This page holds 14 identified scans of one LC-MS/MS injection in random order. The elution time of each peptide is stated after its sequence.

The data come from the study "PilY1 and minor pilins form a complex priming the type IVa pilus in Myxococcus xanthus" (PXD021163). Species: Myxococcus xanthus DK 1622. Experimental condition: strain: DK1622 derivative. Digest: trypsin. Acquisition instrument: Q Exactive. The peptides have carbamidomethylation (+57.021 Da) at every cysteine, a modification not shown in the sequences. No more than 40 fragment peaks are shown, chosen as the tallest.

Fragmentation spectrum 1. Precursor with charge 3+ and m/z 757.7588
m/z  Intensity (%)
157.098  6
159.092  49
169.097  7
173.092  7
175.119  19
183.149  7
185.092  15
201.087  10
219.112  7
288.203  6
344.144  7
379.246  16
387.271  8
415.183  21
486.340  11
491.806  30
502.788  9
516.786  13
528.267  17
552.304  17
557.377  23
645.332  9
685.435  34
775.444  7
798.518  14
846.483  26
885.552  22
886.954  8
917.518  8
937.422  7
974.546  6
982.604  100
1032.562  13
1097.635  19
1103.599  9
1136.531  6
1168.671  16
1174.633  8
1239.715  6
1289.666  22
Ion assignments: 175.119 (y1+) | 288.203 (y2+) | 387.271 (y3+) | 486.340 (y4+) | 557.377 (y5+) | 685.435 (y6+) | 798.518 (y7+) | 885.552 (y8+) | 982.604 (y9+) | 491.806 (y9++) | 1097.635 (y10+) | 1168.671 (y11+) | 1239.715 (y12+) | 379.246 (b3+) | 775.444 (b7+) | 846.483 (b8+) | 1032.562 (b9+) | 516.786 (b9++) | 1103.599 (b10+) | 552.304 (b10++) | 1174.633 (b11+) | 1289.666 (b12+) | 645.332 (b12++) | 157.098 (int PS-CO) | 169.097 (int PA) | 185.092 (int PS) | 159.092 (imm(W))
Possible identities: {"KLHPALDAWAADPSIQAVVIR": "99%"}
tR = 75.9 min

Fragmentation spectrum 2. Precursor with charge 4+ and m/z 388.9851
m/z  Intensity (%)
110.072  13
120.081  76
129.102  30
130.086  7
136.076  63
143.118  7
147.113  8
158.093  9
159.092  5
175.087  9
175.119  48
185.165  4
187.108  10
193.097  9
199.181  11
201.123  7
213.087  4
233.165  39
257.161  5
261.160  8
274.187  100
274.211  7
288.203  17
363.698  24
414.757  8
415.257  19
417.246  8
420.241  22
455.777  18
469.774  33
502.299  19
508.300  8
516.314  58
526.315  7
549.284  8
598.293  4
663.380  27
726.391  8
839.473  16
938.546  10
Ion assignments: 175.119 (y1+) | 274.187 (y2+) | 502.299 (y4+) | 257.161 (b2+) | 726.391 (b6+) | 363.698 (b6++) | 839.473 (b7+) | 420.241 (b7++) | 938.546 (b8+) | 469.774 (b8++) | 526.315 (b9++) | 158.093 (y1-NH3+) | 120.081 (b2-H2O++) | 213.087 (int PD)
Possible identities: {"KQTRPDLVLLDVR": "99%"}
tR = 53.8 min

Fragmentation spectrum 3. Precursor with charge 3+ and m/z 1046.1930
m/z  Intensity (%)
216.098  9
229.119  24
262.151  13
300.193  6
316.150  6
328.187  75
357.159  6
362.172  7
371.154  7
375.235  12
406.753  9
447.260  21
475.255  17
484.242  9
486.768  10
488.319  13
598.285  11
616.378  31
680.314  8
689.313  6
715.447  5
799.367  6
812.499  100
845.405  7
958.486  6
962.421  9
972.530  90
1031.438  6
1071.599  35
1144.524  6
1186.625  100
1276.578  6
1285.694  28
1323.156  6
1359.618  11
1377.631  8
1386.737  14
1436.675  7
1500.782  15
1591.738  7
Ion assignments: 262.151 (y2+) | 375.235 (y3+) | 488.319 (y4+) | 616.378 (y6+) | 715.447 (y7+) | 812.499 (y8+) | 406.753 (y8++) | 972.530 (y9+) | 486.768 (y9++) | 1071.599 (y10+) | 1186.625 (y11+) | 1285.694 (y12+) | 1386.737 (y13+) | 1500.782 (y14+) | 229.119 (b2+) | 328.187 (b3+) | 475.255 (b4+) | 845.405 (b8+) | 958.486 (b9+) | 1436.675 (b13+) | 1323.156 (y25-NH3++) | 300.193 (a3+) | 447.260 (a4+) | 216.098 (int NT) | 316.150 (int TVD) | 357.159 (int VCP) | 362.172 (int DVF) | 371.154 (int PGSE) | 484.242 (int PGSEL) | 598.285 (int PGSELN)
Possible identities: {"IDVFPGSELNSNYSLNTVDVCPVGALLSR": "99%"}
tR = 110.4 min

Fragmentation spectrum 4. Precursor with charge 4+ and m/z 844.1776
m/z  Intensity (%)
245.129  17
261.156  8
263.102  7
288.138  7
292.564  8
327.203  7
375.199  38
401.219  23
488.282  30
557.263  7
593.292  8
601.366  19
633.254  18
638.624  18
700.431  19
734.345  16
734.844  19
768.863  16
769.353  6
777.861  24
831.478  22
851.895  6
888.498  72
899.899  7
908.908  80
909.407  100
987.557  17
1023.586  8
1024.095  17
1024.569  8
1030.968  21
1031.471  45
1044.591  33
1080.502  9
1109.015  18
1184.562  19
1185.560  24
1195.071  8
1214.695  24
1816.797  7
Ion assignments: 261.156 (y2+) | 375.199 (y3+) | 488.282 (y4+) | 601.366 (y5+) | 700.431 (y6+) | 831.478 (y7+) | 888.498 (y8+) | 987.557 (y9+) | 1044.591 (y10+) | 1214.695 (y12+) | 557.263 (b9++) | 1184.562 (b10+) | 734.345 (b13++) | 777.861 (b14++) | 1816.797 (b16+) | 908.908 (b16++) | 638.624 (b17+++) | 1030.968 (b18++) | 1080.502 (b19++) | 1109.015 (b20++) | 768.863 (b14-H2O++) | 769.353 (b14-NH3++) | 899.899 (b16-H2O++) | 1185.560 (b22-NH3++) | 245.129 (int PF) | 263.102 (int FD) | 288.138 (int VGM) | 327.203 (int VGLG) | 401.219 (int PFVG) | 633.254 (int PDASFD) | 734.844 (b13++ iso1) | 909.407 (b16++ iso1) | 1031.471 (b18++ iso1)
Possible identities: {"FGPHVQYHFAPDASFDPFVGLGVGMVLLNNK": "99%"}
tR = 116.4 min

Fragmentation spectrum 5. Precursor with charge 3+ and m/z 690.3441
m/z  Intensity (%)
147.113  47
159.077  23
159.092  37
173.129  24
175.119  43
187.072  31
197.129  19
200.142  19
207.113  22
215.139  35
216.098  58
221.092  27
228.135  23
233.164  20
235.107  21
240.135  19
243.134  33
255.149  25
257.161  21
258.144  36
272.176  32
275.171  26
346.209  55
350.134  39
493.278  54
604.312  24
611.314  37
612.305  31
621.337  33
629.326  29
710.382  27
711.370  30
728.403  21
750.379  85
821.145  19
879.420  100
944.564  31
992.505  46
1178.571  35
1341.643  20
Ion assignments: 147.113 (y1+) | 275.171 (y2+) | 346.209 (y3+) | 493.278 (y4+) | 621.337 (y5+) | 750.379 (y6+) | 879.420 (y7+) | 992.505 (y8+) | 1178.571 (y10+) | 1341.643 (y11+) | 228.135 (b3+) | 629.326 (b7+) | 257.161 (y2-H2O+) | 258.144 (y2-NH3+) | 604.312 (y5-NH3+) | 611.314 (b7-H2O+) | 612.305 (b7-NH3+) | 710.382 (b8-H2O+) | 711.370 (b8-NH3+) | 200.142 (a3+) | 159.077 (int GE-CO) | 187.072 (int GE) | 215.139 (int EL-CO) | 216.098 (int NT) | 221.092 (int YG) | 243.134 (int EL) | 350.134 (int YGE)
Possible identities: {"AGVNTSVVYGELEEQFAQK": "99%"}
tR = 82.8 min

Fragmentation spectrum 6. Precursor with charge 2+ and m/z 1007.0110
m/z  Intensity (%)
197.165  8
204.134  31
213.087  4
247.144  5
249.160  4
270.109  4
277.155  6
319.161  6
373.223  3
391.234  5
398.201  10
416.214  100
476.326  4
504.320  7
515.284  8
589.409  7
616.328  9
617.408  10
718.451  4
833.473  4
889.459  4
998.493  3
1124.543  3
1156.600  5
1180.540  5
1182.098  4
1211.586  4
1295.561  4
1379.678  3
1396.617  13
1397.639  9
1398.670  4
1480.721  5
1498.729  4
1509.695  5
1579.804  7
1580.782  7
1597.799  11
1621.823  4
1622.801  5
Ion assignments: 204.134 (y2+) | 319.161 (y3+) | 416.214 (y4+) | 515.284 (y5+) | 616.328 (y6+) | 889.459 (y9+) | 1180.540 (y11+) | 1295.561 (y12+) | 1396.617 (y13+) | 1509.695 (y14+) | 1622.801 (y15+) | 391.234 (b3+) | 504.320 (b4+) | 617.408 (b5+) | 718.451 (b6+) | 833.473 (b7+) | 1124.543 (b9+) | 1211.586 (b10+) | 1498.729 (b13+) | 1597.799 (b14+) | 398.201 (y4-H2O+) | 373.223 (b3-H2O+) | 1379.678 (b12-H2O+) | 1480.721 (b13-H2O+) | 1579.804 (b14-H2O+) | 1580.782 (b14-NH3+) | 476.326 (a4+) | 589.409 (a5+) | 998.493 (prec-NH3++) | 213.087 (int PD) | 249.160 (int YL-CO) | 270.109 (int PDG) | 277.155 (int YL)
Possible identities: {"KVYLLTDCMSSVTVPDGK": "90%"}
tR = 64.1 min

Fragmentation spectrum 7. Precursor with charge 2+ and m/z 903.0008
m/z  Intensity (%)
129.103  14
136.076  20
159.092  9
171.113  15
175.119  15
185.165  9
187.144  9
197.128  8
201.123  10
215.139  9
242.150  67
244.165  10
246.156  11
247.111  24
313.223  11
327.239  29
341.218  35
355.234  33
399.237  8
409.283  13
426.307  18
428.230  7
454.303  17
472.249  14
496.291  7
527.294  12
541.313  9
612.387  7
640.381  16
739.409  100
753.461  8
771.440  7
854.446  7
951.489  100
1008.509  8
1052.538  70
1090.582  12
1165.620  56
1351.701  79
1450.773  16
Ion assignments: 175.119 (y1+) | 246.156 (y2+) | 472.249 (y4+) | 739.409 (y7+) | 951.489 (y9+) | 1052.538 (y10+) | 1165.620 (y11+) | 1351.701 (y12+) | 1450.773 (y13+) | 171.113 (b2+) | 242.150 (b3+) | 355.234 (b4+) | 454.303 (b5+) | 640.381 (b6+) | 753.461 (b7+) | 327.239 (a4+) | 426.307 (a5+) | 612.387 (a6+) | 187.144 (int LT-CO) | 197.128 (int LT-H2O) | 215.139 (int LT) | 341.218 (int GALV) | 399.237 (int LVW) | 159.092 (imm(W))
Possible identities: {"LGALVWLTPDGPLPEAR": "99%"}
tR = 98.6 min

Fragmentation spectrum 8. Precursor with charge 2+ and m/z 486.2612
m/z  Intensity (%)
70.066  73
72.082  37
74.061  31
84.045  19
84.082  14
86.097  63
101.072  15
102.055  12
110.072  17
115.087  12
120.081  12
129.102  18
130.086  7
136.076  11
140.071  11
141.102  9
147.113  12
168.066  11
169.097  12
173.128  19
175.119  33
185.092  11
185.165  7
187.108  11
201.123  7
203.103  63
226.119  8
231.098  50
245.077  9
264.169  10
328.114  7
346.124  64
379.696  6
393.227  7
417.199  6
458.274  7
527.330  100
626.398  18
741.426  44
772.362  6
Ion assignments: 175.119 (y1+) | 527.330 (y5+) | 264.169 (y5++) | 626.398 (y6+) | 741.426 (y7+) | 231.098 (b2+) | 346.124 (b3+) | 328.114 (b3-H2O+) | 74.061 (a1+) | 203.103 (a2+) | 141.102 (int PA-CO) | 169.097 (int PA) | 245.077 (int ED) | 70.066 (imm(P)) | 72.082 (imm(V)) | 84.045 (imm(E-H2O)) | 86.097 (imm(L/I)) | 102.055 (imm(E))
Possible identities: {"TEDVPALAR": "99%"}
tR = 31.4 min

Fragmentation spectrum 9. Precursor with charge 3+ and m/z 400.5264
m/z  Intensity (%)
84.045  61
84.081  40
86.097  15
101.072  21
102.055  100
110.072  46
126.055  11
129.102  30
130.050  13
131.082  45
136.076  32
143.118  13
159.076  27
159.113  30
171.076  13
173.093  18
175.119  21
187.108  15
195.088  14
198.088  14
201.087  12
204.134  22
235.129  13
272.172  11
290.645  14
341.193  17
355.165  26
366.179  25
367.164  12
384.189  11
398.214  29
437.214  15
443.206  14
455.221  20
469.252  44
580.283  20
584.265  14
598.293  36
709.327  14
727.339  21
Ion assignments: 204.134 (y2+) | 341.193 (y3+) | 398.214 (y4+) | 469.252 (y5+) | 235.129 (y5++) | 598.293 (y6+) | 727.339 (y7+) | 443.206 (y9++) | 129.102 (y1-H2O+) | 187.108 (y2-NH3+) | 580.283 (y6-H2O+) | 290.645 (y6-H2O++) | 709.327 (y7-H2O+) | 355.165 (y7-H2O++) | 198.088 (b2-H2O+) | 384.189 (b4-H2O+) | 455.221 (b5-H2O+) | 584.265 (b6-H2O+) | 101.072 (a1+) | 131.082 (int SA-CO) | 159.076 (int SA) | 173.093 (int AE-CO) | 195.088 (int GH) | 201.087 (int AE) | 84.045 (imm(E-H2O)) | 84.081 (imm(K-NH3)) | 102.055 (imm(E)) | 110.072 (imm(H))
Possible identities: {"QSVSAEEAGHGK": "99%"}
tR = 5.6 min

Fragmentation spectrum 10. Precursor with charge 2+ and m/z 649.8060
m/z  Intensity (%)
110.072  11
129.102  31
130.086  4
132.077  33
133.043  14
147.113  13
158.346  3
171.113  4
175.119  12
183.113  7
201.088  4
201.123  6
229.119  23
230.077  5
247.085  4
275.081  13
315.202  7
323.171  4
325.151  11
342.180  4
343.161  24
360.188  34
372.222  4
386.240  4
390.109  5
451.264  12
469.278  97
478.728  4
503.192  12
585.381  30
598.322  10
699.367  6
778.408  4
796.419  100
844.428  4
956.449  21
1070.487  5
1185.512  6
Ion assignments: 147.113 (y1+) | 315.202 (y3+) | 372.222 (y4+) | 469.278 (y5+) | 598.322 (y6+) | 699.367 (y7+) | 796.419 (y8+) | 956.449 (y9+) | 478.728 (y9++) | 1070.487 (y10+) | 1185.512 (y11+) | 229.119 (b2+) | 343.161 (b3+) | 503.192 (b4+) | 129.102 (y1-H2O+) | 130.086 (y1-NH3+) | 778.408 (y8-H2O+) | 325.151 (b3-H2O+) | 201.123 (a2+) | 230.077 (int DN) | 247.085 (int NC-CO) | 275.081 (int NC) | 323.171 (int PGPA) | 390.109 (int DNC) | 133.043 (imm(C(cam)))
Possible identities: {"LDNCPTEPGPAK": "99%"}
tR = 15.6 min

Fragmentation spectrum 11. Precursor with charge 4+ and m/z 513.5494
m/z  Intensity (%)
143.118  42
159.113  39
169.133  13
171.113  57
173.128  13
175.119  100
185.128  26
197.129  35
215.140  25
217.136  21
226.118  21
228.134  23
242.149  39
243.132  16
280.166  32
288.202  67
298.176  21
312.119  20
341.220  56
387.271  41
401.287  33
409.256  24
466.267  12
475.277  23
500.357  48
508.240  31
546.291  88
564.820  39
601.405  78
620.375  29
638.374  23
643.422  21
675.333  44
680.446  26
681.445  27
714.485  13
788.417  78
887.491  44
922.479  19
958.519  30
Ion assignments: 175.119 (y1+) | 546.291 (y4+) | 675.333 (y5+) | 788.417 (y6+) | 887.491 (y7+) | 958.519 (y8+) | 564.820 (y10++) | 228.134 (b2+) | 341.220 (b3+) | 620.375 (b6-H2O+) | 242.149 (int GLA) | 280.166 (int PVT-H2O) | 298.176 (int PVT)
Possible identities: {"QVIPVTVSVGLAVLEPHHR": "99%"}
tR = 87.1 min

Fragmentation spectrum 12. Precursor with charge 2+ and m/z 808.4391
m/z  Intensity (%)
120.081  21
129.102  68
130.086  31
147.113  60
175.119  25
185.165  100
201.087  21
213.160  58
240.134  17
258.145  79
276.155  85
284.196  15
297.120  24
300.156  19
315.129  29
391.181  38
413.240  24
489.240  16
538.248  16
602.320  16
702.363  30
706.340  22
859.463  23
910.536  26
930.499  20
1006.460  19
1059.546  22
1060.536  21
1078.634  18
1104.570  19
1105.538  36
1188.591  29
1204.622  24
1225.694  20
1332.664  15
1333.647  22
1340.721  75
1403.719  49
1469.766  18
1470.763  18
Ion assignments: 147.113 (y1+) | 276.155 (y2+) | 391.181 (y3+) | 538.248 (y4+) | 706.340 (y6+) | 1104.570 (y9+) | 602.320 (y10++) | 1403.719 (y12+) | 702.363 (y12++) | 213.160 (b2+) | 284.196 (b3+) | 413.240 (b4+) | 910.536 (b8+) | 1078.634 (b10+) | 1225.694 (b11+) | 1340.721 (b12+) | 1469.766 (b13+) | 129.102 (y1-H2O+) | 130.086 (y1-NH3+) | 258.145 (y2-H2O+) | 185.165 (a2+) | 201.087 (int AE) | 300.156 (int VAE) | 120.081 (imm(F)) | 1470.763 (b13+ iso1)
Possible identities: {"LVAEVLREPAFDEK": "99%"}
tR = 55.6 min

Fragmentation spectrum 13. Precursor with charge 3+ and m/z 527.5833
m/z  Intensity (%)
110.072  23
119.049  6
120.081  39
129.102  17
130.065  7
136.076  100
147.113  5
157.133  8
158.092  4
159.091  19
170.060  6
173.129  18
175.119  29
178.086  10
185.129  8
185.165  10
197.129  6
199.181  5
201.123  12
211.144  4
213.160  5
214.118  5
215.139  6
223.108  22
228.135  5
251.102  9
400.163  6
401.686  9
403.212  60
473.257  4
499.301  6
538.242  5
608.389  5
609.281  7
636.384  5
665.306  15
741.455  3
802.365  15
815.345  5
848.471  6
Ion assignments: 175.119 (y1+) | 403.212 (y3+) | 665.306 (y5+) | 802.365 (y6+) | 401.686 (y6++) | 538.242 (y8++) | 609.281 (y10++) | 251.102 (b2+) | 158.092 (y1-NH3+) | 223.108 (a2+) | 157.133 (int IA-CO) | 173.129 (int SI-CO) | 185.129 (int IA) | 201.123 (int SI) | 400.163 (int HFD) | 110.072 (imm(H)) | 120.081 (imm(F)) | 136.076 (imm(Y)) | 159.091 (imm(W))
Possible identities: {"YSIAASWHFDPMR": "99%"}
tR = 71.4 min

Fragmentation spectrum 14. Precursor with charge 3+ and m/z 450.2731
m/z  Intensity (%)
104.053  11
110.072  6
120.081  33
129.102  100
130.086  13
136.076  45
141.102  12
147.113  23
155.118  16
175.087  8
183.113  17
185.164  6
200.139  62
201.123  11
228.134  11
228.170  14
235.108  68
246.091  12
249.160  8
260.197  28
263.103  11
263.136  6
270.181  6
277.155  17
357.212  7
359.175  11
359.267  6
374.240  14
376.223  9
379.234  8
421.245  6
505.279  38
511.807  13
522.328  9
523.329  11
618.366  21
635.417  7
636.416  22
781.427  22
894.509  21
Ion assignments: 147.113 (y1+) | 260.197 (y2+) | 374.240 (y3+) | 505.279 (y4+) | 618.366 (y5+) | 781.427 (y6+) | 894.509 (y7+) | 511.807 (y8++) | 228.134 (b2+) | 129.102 (y1-H2O+) | 130.086 (y1-NH3+) | 357.212 (y3-NH3+) | 200.139 (a2+) | 228.170 (int VK) | 246.091 (int MN) | 249.160 (int IY-CO) | 277.155 (int IY) | 359.175 (int LMN) | 104.053 (imm(M)) | 136.076 (imm(Y))
Possible identities: {"NIVKIYLMNLK": "99%"}
tR = 72.2 min